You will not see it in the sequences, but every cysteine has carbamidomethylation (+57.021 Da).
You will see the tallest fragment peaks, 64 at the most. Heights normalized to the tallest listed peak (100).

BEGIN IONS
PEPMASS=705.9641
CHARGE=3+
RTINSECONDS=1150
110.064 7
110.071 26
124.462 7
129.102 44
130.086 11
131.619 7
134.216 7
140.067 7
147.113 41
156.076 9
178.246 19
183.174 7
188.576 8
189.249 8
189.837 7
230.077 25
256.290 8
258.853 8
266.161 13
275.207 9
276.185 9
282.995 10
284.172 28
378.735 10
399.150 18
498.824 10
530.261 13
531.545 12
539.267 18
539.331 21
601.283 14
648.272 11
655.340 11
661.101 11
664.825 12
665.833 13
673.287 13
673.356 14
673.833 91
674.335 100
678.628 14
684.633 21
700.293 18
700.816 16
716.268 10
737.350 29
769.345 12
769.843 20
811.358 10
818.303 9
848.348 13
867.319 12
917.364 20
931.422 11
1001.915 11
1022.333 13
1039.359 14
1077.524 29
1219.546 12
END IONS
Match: NDTTM(+15.99)HYCPGCSHGVVHK [90%]
Elemental formula: C86H130N28O29S3
Calculated mass: 2114.8721 Da
Precursor error: -0.8 ppm
Intensity explained: 41%
Backbone bonds with an ion: 8 of 17
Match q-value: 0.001
Measured neutral mass: 2114.870 Da
Order taken from the database: N1-D2, T3-M5, Y7-C8, P9-H13, G14-V15
Annotation: immonium H = 110.071; y1-H2O = 129.102; y1-NH3 = 130.086; y1 = 147.113; b2 = 230.077; y2-H2O = 266.161; y2 = 284.172; y10-H2O^2 = 530.261; y10^2 = 539.267; y5 = 539.331; parent-CH4SO^3 = 684.633; parent-NH3^3 = 700.293; y12^2 = 700.816; b6 = 716.268; y13^2 = 769.345; y13^2 M+1 = 769.843; b15^2 = 867.319; b8-NH3 = 1022.333; b8 = 1039.359; y10 = 1077.524; y11-H2O = 1219.546

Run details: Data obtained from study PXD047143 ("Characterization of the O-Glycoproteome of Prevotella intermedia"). The sample was obtained from Prevotella intermedia ATCC 25611 = DSM 20706. Sample details: strain: ATCC 25611. Protease: trypsin. Instrument: Orbitrap Fusion Lumos; fragmentation: HCD.